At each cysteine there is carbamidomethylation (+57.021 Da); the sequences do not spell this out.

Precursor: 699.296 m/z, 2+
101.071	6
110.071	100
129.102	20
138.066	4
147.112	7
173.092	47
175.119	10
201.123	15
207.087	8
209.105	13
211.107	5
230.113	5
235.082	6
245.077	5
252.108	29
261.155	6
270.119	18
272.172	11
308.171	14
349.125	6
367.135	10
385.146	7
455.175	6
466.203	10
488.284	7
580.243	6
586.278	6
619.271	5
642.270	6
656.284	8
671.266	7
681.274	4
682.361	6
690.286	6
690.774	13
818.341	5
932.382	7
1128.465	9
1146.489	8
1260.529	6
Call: HNDVNFGTQDHN, probability 99%
Calculated mass: 1396.5756 Da | Explained intensity: 55% | Backbone bonds with an ion: 8 of 11 | Neutral mass: 1396.577 Da | Specificity: one end was not made by the enzyme
Interpreted peaks: 101.07 Q immonium, 110.07 H immonium, 230.11 internal TQ, 235.08 b2-NH3, 252.11 b2, 270.12 y2, 349.13 b3-H2O, 367.14 b3, 385.15 y3, 466.20 b4, 580.24 b5, 671.27 y6, 690.29 precursor-H2O²⁺, 690.77 precursor-NH3²⁺, 818.34 y7, 932.38 y8, 1128.47 b10, 1146.49 y10, 1260.53 y11

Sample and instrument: Taxon: Arabidopsis thaliana. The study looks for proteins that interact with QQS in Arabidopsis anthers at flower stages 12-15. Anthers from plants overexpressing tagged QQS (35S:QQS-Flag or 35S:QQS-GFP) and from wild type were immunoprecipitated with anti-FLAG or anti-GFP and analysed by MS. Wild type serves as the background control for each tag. The sample: material: anthers; time: flower stage 12-15; genotype: QQS overexpression (35S:QQS-GFP); extract: anti-GFP immunoprecipitation. The digestion used trypsin. The fragmentation method was HCD, and the measurements were made on LTQ.